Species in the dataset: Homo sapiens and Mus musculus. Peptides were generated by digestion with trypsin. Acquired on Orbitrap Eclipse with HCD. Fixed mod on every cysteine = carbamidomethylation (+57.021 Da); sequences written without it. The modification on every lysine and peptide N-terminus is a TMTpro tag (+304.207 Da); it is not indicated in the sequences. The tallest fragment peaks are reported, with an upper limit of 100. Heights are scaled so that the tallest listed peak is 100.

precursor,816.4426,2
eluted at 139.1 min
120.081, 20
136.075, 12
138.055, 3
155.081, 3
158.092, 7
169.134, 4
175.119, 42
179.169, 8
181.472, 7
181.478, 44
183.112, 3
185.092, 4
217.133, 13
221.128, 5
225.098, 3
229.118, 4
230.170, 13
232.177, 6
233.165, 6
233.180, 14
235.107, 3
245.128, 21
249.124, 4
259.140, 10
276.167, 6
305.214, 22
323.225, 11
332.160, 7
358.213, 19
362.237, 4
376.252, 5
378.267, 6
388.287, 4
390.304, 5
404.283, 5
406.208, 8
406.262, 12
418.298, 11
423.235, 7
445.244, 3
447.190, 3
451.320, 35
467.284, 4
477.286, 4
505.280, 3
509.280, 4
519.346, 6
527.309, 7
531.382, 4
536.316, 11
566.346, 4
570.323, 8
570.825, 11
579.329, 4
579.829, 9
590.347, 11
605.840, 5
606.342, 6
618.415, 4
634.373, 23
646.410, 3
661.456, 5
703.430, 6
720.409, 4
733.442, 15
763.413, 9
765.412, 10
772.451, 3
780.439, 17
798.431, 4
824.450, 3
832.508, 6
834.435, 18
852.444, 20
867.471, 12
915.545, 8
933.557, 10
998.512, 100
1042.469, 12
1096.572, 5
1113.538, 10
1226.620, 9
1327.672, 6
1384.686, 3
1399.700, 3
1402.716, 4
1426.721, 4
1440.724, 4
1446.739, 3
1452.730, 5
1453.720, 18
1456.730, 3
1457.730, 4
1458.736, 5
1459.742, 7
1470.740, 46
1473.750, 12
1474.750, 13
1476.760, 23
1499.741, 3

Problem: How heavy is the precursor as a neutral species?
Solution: 1630.871 Da, obtained as 2 × (m/z − 1.00728).

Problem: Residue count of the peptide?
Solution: Its length is 11 residues.

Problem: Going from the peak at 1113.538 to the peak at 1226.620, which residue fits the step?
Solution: Peak-to-peak difference 113.082; matches leucine or isoleucine (L/I), residue mass 113.084.

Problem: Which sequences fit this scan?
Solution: TIDMSPFLFTR
Estimated probability: 99%

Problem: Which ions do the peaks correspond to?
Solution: 120.081 = Imm-F, 158.092 = y1-NH3, 175.119 = y1, 259.140 = y2-NH3, 276.167 = y2, 305.214 = cleaved tag, 332.160 = internal SPF, 358.213 = internal PFL, 378.267 = a1, 406.208 = y3-NH3, 406.262 = b1, 423.235 = y3, 445.244 = internal SPFL, 447.190 = internal IDMS, 505.280 = internal PFLF, 519.346 = b2, 536.316 = y4, 634.373 = b3, 763.413 = y6-NH3, 765.412 = b4, 780.439 = y6, 824.450 = a5, 834.435 = b5-H2O, 852.444 = b5, 867.471 = y7, 998.512 = y8, 1096.572 = b7, 1113.538 = y9, 1226.620 = y10